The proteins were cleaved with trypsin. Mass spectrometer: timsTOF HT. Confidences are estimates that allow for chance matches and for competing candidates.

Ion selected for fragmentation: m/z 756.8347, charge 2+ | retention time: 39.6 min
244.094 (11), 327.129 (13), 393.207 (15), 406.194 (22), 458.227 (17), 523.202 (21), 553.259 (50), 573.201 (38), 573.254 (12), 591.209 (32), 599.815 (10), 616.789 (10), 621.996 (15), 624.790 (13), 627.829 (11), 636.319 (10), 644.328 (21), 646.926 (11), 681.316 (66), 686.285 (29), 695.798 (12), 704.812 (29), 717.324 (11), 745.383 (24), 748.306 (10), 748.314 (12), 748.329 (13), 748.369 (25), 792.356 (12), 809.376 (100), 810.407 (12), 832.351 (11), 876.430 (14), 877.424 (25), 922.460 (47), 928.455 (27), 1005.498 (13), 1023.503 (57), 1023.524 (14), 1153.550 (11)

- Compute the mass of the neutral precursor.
  1511.655 Da, found by subtracting 1.00728 from the m/z and multiplying the difference by 2.

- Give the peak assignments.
  internal NE at 244.09; y4 at 406.19; internal NETL at 458.23; y5 at 553.26; b5-H2O at 573.20; b5 at 591.21; y11-H2O 2+ at 624.79; y6 at 681.32; b6-H2O at 686.29; precursor-NH3 2+ at 748.33; y7-NH3 at 792.36; y7 at 809.38; b7 at 832.35; y8 at 922.46; y9-H2O at 1005.50; y9 at 1023.50

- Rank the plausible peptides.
  DMNETLQQFDGSK
Confidence: confident
Close rivals: n/a